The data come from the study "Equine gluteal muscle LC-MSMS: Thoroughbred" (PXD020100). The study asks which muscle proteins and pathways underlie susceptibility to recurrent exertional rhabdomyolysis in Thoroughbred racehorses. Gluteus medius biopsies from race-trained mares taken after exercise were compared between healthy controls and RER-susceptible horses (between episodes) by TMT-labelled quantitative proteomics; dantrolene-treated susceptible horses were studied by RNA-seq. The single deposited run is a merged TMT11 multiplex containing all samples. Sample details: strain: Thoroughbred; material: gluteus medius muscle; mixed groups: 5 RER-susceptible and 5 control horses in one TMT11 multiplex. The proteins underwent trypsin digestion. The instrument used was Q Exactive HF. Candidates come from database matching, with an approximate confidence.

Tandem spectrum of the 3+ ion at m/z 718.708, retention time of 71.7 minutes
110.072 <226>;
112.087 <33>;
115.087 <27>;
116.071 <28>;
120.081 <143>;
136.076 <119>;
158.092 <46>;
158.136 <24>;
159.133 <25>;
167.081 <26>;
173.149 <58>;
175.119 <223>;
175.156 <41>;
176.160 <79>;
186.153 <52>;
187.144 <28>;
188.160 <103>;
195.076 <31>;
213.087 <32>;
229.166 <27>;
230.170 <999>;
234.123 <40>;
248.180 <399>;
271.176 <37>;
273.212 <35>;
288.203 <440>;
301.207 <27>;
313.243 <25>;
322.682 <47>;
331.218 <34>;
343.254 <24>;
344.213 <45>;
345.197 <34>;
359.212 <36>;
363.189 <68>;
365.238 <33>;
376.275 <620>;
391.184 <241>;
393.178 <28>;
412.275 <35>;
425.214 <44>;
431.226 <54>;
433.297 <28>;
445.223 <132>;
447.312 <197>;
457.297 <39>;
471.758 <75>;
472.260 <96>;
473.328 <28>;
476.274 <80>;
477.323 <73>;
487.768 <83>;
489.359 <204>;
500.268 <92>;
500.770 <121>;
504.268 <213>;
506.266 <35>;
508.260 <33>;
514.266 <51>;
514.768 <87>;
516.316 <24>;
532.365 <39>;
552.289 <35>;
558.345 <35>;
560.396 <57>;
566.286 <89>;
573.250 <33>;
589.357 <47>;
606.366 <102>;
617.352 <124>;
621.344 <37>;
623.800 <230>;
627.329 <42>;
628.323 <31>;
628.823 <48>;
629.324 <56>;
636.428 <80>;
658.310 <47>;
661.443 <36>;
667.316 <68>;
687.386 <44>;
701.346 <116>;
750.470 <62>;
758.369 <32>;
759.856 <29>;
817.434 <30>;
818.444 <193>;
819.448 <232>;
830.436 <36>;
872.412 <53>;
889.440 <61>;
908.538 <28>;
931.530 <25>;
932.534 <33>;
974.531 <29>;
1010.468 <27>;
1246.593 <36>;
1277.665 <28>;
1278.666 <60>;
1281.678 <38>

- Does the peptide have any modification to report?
  Yes, it is modified: a TMT 6/10/11-plex tag on the N-terminus and a TMT 6/10/11-plex tag on K14.

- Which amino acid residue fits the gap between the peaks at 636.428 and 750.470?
  Spacing 114.042 -> asparagine (N), residue mass 114.043.

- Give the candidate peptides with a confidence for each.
  1. [TMT6plex]-REEMNLEDSANFIK[TMT6plex]	0.99

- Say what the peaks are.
  * 112.087 = immonium R-NH3
* 120.081 = immonium F
* 230.170 = cleaved tag
* 322.682 = b3++
* 376.275 = y1
* 445.223 = b5++
* 489.359 = y2
* 566.286 = b7++
* 623.800 = b8++
* 627.329 = b3-NH3
* 636.428 = y3
* 658.310 = b9-H2O++
* 667.316 = b9++
* 750.470 = y4
* 758.369 = b4-NH3
* 759.856 = b11++
* 872.412 = b5-NH3
* 889.440 = b5
* 908.538 = y6
* 1246.593 = b8